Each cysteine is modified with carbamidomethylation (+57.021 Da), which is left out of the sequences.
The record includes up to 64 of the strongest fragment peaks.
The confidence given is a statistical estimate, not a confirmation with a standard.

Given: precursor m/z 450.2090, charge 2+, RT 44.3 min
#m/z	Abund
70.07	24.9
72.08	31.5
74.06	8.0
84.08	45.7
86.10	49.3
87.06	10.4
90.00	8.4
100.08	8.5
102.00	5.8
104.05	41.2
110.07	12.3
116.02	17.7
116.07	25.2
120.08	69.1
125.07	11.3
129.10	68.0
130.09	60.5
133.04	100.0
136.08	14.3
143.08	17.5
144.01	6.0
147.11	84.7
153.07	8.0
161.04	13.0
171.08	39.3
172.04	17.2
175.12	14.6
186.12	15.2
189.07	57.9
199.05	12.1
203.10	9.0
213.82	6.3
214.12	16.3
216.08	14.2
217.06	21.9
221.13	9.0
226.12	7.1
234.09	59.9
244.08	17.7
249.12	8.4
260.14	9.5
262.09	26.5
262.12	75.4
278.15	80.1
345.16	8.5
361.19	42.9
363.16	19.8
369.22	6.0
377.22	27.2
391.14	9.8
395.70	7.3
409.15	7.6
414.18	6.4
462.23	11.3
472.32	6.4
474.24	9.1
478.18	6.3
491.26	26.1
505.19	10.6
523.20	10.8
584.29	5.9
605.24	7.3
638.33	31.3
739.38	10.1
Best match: CTFNVMK
Chance of being right: 99%
PTMs: only the fixed ones | Formula: C38H62N10O11S2 | Monoisotopic mass: 898.4041 Da | Mass error: -0.7 ppm | Intensity explained: 70% | Bonds covered: 6 of 6 | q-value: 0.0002 | Protein match: Rod cGMP-specific 3',5'-cyclic phosphodiesterase subunit alpha (Pde6a, P27664) | Protein positions: 77-83 | Organism: Mus musculus | Order not shown by the fragments: none
Labelled peaks:
147.11 → y1+
278.15 → y2+
377.22 → y3+
491.26 → y4+
638.33 → y5+
739.38 → y6+
262.09 → b2+
409.15 → b3+
523.20 → b4+
129.10 → y1-H2O+
130.09 → y1-NH3+
260.14 → y2-H2O+
474.24 → y4-NH3+
361.19 → y6-H2O++
244.08 → b2-H2O+
391.14 → b3-H2O+
505.19 → b4-H2O+
605.24 → b5-NH3+
133.04 → a1+
234.09 → a2+
186.12 → int(NV-CO)
214.12 → int(NV)
221.13 → int(TF-CO)
249.12 → int(TF)
262.12 → int(FN)
345.16 → int(NVM)
363.16 → int(TFN)
462.23 → int(TFNV)
72.08 → imm V
74.06 → imm T
84.08 → imm K-NH3
87.06 → imm N
104.05 → imm M
120.08 → imm F

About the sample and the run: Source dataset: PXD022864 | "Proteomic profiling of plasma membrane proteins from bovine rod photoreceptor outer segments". The study covers Bos taurus and Mus musculus. Recorded for this sample: material: retina serial section; section number: 5. Proteolysis: trypsin. Acquisition details: instrument Q Exactive HF, fragmentation HCD.